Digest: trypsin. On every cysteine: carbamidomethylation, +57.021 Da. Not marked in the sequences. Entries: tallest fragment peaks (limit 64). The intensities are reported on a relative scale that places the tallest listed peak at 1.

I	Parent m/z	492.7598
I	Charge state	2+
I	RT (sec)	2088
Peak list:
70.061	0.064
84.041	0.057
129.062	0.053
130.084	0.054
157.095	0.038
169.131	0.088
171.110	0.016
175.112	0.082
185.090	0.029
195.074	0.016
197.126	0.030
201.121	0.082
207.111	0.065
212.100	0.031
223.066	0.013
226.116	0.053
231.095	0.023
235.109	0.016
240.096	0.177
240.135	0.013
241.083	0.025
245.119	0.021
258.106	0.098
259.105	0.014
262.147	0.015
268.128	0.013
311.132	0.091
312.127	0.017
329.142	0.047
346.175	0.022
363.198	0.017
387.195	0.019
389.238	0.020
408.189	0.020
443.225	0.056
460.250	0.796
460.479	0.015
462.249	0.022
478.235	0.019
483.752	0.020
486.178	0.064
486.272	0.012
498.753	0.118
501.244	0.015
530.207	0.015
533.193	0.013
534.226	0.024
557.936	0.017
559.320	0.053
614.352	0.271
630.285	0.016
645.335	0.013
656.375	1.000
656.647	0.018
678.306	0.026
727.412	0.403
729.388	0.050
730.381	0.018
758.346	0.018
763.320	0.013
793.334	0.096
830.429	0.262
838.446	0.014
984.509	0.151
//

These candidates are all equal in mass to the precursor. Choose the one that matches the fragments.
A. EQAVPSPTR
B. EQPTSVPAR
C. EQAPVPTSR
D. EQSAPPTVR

Choose C, EQAPVPTSR. b and y ions matched in the spectrum: 5 for A, 2 for B, 8 for C and 2 for D.

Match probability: 99%
Peak assignments: y2 +SR 262.147, y3 +T 363.198, y4 +P 460.250, y5 +V 559.320, y6 +P 656.375, y7 +A 727.412, b2 +EQ 258.106, b3 +A 329.142, y3-NH3 346.175, y4-NH3 443.225, y8-NH3 838.446, b2-H2O 240.096, b2-NH3 241.083, b3-H2O 311.132, b4-H2O 408.189, parent-H2O++ 483.752, parent 984.509, internal-PV-CO 169.131, internal-PV 197.126